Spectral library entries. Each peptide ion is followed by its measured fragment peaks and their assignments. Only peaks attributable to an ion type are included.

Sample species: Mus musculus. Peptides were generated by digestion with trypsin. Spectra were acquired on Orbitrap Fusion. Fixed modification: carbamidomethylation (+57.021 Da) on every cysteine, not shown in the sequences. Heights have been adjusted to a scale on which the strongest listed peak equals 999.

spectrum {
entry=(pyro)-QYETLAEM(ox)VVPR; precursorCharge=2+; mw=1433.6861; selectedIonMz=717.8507
Product m/z | Int. | Ion
136.076 | 126 | imm Y
175.118 | 366 | y1
185.128 | 171 | int(LA)
247.107 | 326 | a2
272.172 | 999 | y2
275.104 | 317 | b2
371.240 | 227 | y3
404.143 | 203 | b3
487.181 | 538 | b4-H2O
505.193 | 385 | b4
600.268 | 289 | b5-H2O
617.347 | 169 | y5
618.276 | 127 | b5
682.388 | 241 | y6-CH4SO
689.320 | 126 | b6
746.386 | 384 | y6
753.423 | 635 | y7-CH4SO
817.429 | 688 | y7
}
Confidence: almost certain, 99%

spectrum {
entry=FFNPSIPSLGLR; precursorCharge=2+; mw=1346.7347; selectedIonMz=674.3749
Product m/z | Int. | Ion
120.081 | 536 | imm F
167.082 | 40 | int(PS-H2O)
175.119 | 64 | y1
185.092 | 63 | int(PS)
212.104 | 59 | int(NP)
262.118 | 80 | int(FN)
267.149 | 528 | a2
280.165 | 54 | int(PSI-H2O)
281.125 | 113 | int(NPS-H2O)
295.144 | 268 | b2
298.177 | 28 | int(PSI)
299.136 | 23 | int(NPS)
321.700 | 70 | y6++
345.224 | 30 | y3
392.159 | 19 | b3-NH3
409.187 | 96 | b3
458.310 | 17 | y4
470.285 | 40 | y9++
545.343 | 22 | y5
575.264 | 16 | b5-H2O
624.387 | 22 | y6-H2O
625.369 | 47 | y6-NH3
642.393 | 981 | y6
755.476 | 127 | y7
842.512 | 146 | y8
921.549 | 41 | y9-H2O
939.562 | 999 | y9
1036.579 | 51 | y10-NH3
1053.602 | 203 | y10
1054.607 | 207 | y10 isotope
}
Confidence: almost certain, 99%

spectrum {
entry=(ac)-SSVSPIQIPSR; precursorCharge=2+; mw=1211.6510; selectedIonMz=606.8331
Product m/z | Int. | Ion
159.113 | 100 | int(SV-CO)
175.119 | 195 | y1
187.108 | 127 | int(SV)
199.072 | 91 | b2-H2O
211.142 | 70 | int(PI)
298.139 | 213 | b3-H2O
316.149 | 181 | b3
339.202 | 158 | int(PIQ)
359.203 | 323 | y3
403.183 | 155 | b4
405.747 | 94 | y7++
472.291 | 116 | y4
600.343 | 167 | y5
810.485 | 999 | y7
897.513 | 815 | y8
}
Confidence: almost certain, 99%

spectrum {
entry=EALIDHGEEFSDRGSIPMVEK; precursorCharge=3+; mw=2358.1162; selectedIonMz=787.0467
Product m/z | Int. | Ion
129.102 | 491 | y1-H2O
130.086 | 508 | y1-NH3
147.113 | 952 | y1
183.076 | 304 | b2-H2O
201.087 | 856 | b2
258.144 | 544 | y2-H2O
276.154 | 449 | y2
314.173 | 548 | b3
603.315 | 726 | y5
683.336 | 411 | y12++
781.043 | 999 | p-H2O+++
822.358 | 510 | b15++
840.900 | 463 | y15++
869.916 | 337 | b16-H2O++
878.909 | 554 | b16++
909.421 | 409 | y16++
966.939 | 701 | y17++
983.959 | 376 | b18-H2O++
992.945 | 349 | b18++
}
Confidence: almost certain, 99%

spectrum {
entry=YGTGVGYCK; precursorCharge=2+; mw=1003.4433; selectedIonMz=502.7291
Product m/z | Int. | Ion
129.102 | 204 | y1-H2O
130.086 | 63 | y1-NH3
136.076 | 999 | imm Y
147.113 | 95 | y1
159.077 | 61 | int(GT)
193.097 | 117 | a2
221.091 | 203 | b2
307.143 | 323 | y2
322.140 | 72 | b3
412.193 | 248 | y8-H2O++
470.208 | 75 | y3
527.228 | 346 | y4
626.299 | 120 | y5
683.325 | 176 | y6
784.364 | 167 | y7
841.386 | 155 | y8
}
Confidence: almost certain, 99%